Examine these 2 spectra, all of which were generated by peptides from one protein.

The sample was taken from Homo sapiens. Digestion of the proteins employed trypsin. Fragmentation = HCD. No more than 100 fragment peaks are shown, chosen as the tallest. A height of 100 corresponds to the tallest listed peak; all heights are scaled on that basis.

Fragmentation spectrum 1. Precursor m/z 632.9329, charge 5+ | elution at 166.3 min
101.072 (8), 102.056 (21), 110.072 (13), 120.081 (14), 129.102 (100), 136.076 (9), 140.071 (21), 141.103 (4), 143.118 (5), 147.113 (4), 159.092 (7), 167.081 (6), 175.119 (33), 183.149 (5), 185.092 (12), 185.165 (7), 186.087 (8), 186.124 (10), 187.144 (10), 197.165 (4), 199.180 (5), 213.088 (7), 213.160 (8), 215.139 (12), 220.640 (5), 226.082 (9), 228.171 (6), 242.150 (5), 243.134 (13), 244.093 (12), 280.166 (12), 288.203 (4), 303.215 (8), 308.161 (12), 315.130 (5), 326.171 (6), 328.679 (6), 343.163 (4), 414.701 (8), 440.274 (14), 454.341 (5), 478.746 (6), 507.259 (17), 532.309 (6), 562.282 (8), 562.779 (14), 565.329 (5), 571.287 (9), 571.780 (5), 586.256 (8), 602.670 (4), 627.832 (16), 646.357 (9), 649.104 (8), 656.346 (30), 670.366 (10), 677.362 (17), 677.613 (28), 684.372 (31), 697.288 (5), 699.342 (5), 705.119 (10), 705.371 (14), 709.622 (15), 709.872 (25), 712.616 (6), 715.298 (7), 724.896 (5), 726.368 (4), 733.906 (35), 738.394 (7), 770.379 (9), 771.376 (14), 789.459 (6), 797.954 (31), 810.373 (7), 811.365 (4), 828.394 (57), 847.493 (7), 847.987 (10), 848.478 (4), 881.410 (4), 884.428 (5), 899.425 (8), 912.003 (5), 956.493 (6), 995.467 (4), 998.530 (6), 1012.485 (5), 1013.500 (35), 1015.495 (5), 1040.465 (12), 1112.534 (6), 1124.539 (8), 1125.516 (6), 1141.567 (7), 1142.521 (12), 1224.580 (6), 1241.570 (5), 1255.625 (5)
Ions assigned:
101.072 imm(Q)
102.056 imm(E)
110.072 imm(H)
175.119 y1
185.092 a2
185.165 internal-VL-CO
186.087 internal-AN
186.124 internal-GK
187.144 internal-TL-CO
213.088 b2
213.160 internal-VL
215.139 internal-TL
220.640 y3²⁺
226.082 internal-EN-H2O
228.171 internal-VK
242.150 internal-LQ
243.134 internal-LE
244.093 internal-EN
303.215 y2
308.161 b3-H2O
315.130 internal-ANE
326.171 b3
328.679 y5²⁺
343.163 internal-NEV
414.701 y7²⁺
440.274 y3
454.341 internal-KVLL
478.746 y8²⁺
507.259 y9²⁺
532.309 y14³⁺
562.282 y10-H2O²⁺
562.779 y10-NH3²⁺
565.329 y15³⁺
571.287 y10²⁺
627.832 y11²⁺
646.357 y17³⁺
656.346 y5
684.372 y12²⁺
724.896 y13-H2O²⁺
733.906 y13²⁺
771.376 y6
797.954 y14²⁺
810.373 y7-H2O
811.365 y7-NH3
828.394 y7
847.493 y15²⁺
847.987 y15²⁺ M+1
912.003 y16²⁺
956.493 y8
1013.500 y9
1040.465 b9
1124.539 y10-NH3
1141.567 y10
1224.580 b11
Possible peptides:
- [Gln->pyro-Glu]-QTLENERGELANEVKVLLQGKGDSEHKR | almost certain, 99%

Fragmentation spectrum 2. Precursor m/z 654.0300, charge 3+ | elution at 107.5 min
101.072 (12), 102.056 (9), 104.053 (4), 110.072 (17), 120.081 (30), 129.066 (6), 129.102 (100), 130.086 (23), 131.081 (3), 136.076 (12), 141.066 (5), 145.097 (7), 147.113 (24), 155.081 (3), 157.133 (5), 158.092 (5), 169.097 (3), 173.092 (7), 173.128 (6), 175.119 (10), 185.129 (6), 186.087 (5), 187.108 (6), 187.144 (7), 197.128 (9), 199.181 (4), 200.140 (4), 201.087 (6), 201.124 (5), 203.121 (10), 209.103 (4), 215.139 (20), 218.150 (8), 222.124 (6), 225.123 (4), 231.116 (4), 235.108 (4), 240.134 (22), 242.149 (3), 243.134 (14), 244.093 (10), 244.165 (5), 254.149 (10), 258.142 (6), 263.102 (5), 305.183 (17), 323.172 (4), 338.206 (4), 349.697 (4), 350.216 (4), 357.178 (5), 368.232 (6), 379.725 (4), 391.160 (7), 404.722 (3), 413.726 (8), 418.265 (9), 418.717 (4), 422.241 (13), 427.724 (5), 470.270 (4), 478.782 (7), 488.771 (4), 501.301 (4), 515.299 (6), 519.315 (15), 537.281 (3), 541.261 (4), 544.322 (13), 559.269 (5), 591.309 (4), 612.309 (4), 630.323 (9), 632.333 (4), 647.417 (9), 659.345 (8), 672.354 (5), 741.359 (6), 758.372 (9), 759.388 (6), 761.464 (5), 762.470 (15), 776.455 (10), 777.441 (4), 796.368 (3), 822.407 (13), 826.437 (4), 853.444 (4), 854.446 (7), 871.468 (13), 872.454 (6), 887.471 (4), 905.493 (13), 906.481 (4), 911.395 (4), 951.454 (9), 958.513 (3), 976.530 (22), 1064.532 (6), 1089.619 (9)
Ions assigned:
101.072 imm(Q)
102.056 imm(E)
120.081 imm(F)
129.102 y1-H2O
130.086 y1-NH3
147.113 y1
200.140 y2-H2O
201.124 y2-NH3
218.150 y2
222.124 b2-H2O
240.134 b2
305.183 y3
350.216 b3-H2O
357.178 internal-DQL
368.232 b3
379.725 y7-H2O²⁺
391.160 internal-FDQ
418.265 y4
427.724 b7-NH3²⁺
488.771 y9²⁺
501.301 y5-H2O
515.299 b4
519.315 y5
612.309 b5-H2O
630.323 b5
647.417 y6
741.359 b6-NH3
776.455 y7
854.446 b7-NH3
871.468 b7
905.493 y8
958.513 y9-H2O
976.530 y9
1089.619 y10
Possible peptides:
- [Gln->pyro-Glu]-QKKFDQLLAEEKTISAK | almost certain, 99%

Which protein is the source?
Myosin-9 (MYH9, P35579).